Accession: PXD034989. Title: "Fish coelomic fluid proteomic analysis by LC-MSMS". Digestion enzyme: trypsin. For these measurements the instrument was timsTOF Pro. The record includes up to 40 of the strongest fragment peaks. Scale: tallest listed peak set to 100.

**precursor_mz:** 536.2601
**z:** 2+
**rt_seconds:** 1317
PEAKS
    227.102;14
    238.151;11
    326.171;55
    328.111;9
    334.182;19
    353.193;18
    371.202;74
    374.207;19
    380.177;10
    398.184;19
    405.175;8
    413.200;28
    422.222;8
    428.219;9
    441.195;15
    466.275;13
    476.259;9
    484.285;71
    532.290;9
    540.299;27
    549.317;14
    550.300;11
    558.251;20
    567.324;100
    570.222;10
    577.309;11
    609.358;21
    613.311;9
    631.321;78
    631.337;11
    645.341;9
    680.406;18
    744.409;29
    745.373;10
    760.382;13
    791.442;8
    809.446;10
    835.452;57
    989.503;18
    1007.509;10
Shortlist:
  [-17.0265]-QSEIM[+15.9949]LHSK | firm
Molecular formula: C45H74N12O16S
Monoisotopic mass: 1070.5066 Da
Error: -0.9 ppm
Explained intensity: 58%
Bond coverage: 4 of 8
Neutral mass: 1070.506 Da
Matched peaks: 328.111 [b3], 353.193 [y3-H2O], 371.202 [y3], 374.207 [int(IM[+15.9949]L)], 398.184 [int(M[+15.9949]LH)], 413.200 [a4], 428.219 [y7-H2O^2], 441.195 [b4], 466.275 [y4-H2O], 484.285 [y4], 567.324 [y5-CH4SO], 570.222 [b5-H2O], 613.311 [y5-H2O], 631.321 [y5], 680.406 [y6-CH4SO], 744.409 [y6], 809.446 [y7-CH4SO]